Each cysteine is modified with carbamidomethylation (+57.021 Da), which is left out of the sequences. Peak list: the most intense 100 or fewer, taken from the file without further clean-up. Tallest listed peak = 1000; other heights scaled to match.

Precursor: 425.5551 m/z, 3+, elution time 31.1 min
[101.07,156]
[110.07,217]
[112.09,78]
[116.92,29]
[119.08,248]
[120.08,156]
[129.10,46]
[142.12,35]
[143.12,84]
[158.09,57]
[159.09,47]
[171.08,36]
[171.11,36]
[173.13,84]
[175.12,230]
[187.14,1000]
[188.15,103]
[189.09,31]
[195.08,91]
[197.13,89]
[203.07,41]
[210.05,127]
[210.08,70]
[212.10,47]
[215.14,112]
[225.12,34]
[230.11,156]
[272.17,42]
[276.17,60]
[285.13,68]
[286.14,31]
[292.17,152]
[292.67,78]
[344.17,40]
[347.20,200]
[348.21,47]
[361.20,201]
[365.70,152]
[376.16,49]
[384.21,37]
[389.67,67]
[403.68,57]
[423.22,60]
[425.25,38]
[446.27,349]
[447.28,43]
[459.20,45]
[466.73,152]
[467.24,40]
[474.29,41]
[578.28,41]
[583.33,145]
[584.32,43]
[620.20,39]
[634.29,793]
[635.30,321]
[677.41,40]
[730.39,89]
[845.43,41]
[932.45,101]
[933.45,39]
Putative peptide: TQISDFHVATR
Match probability: 99%
Modifications: none
Matched intensity: 40%
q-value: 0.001
Taxon: Escherichia coli
Peptide ends: one end was not made by the enzyme
Order taken from the database: T1-Q2
Peak annotations:
- y1, 175.12
- y2, 276.17
- y3, 347.20
- y4, 446.27
- y5, 583.33
- y5++, 292.17
- y6, 730.39
- y6++, 365.70
- y7, 845.43
- y7++, 423.22
- y8, 932.45
- y8++, 466.73
- b2, 230.11
- y1-NH3, 158.09
- b2-H2O, 212.10
- immonium Q, 101.07
- immonium H, 110.07
- immonium R-NH3, 112.09
- immonium F, 120.08
- y5++ isotope, 292.67
- y3 isotope, 348.21
- y4 isotope, 447.28
- y8++ isotope, 467.24
- y8 isotope, 933.45

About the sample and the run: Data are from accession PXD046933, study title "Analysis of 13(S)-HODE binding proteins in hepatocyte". Organism(s): Mus musculus. Pull-down proteomics to identify proteins in primary mouse hepatocytes that bind 13(S)-HODE. Hepatocyte lysate was split and incubated with biotinylated 13(S)-HODE or with biotin as a control, and the captured proteins were compared. Part of a study on how senescence-derived 13-HODE promotes age-related liver steatosis. Sample conditions: material: primary hepatocyte lysate; treatment: biotin control bait; extract: streptavidin pull-down, eluted with 13(S)-HODE. The proteins underwent trypsin digestion. Mass spectrometer used: Q Exactive HF-X.